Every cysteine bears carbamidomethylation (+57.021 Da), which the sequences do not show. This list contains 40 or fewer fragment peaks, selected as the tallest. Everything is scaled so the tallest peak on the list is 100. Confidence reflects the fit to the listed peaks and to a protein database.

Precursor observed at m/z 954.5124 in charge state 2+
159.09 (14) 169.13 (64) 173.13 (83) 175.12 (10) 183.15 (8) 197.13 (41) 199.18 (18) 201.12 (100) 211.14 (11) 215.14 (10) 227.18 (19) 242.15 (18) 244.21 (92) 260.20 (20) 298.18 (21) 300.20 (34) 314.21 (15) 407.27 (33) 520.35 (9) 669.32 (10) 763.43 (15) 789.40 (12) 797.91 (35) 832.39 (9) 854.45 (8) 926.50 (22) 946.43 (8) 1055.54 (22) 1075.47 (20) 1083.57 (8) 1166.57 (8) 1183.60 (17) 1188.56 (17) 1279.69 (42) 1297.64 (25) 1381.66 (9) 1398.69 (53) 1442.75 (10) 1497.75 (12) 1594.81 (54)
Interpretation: SILPVTNQEYNEIFIK (firm, 99%)
Theoretical neutral mass: 1907.0040 Da
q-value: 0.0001
Organism: Entamoeba histolytica
Order not fixed by the main ion series: S1-I2, N11-E12, I15-K16
Assigned peaks: 201.12 (b2) | 173.13 (a2) | 169.13 (int. PV-CO) | 1594.81 (y13) | 1398.69 (y11) | 197.13 (int. PV) | 797.91 (y13^2) | 407.27 (y3) | 1297.64 (y10) | 926.50 (y7) | 1055.54 (y8) | 298.18 (int. PVT) | 260.20 (y2) | 227.18 (int. IL) | 199.18 (int. IL-CO) | 1183.60 (y9) | 763.43 (y6) | 314.21 (b3) | 1497.75 (y12) | 789.40 (y13-NH3^2) | 211.14 (int. LP) | 669.32 (int. PVTNQE) | 520.35 (y4) | 1381.66 (y11-NH3) | 854.45 (y14^2) | 1166.57 (y9-NH3) | 183.15 (int. LP-CO)

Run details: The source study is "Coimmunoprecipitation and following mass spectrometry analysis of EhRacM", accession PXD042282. Organism: Entamoeba histolytica HM-1:IMSS. Sample conditions: strain: HM-1:IMSS; material: trophozoites; genotype: empty vector (pEhEx-HA mock); treatment: DSP crosslinking; medium: BIS medium; extract: anti-HA co-immunoprecipitation eluate. The proteins were cleaved with trypsin. Data were collected on Orbitrap Fusion Lumos.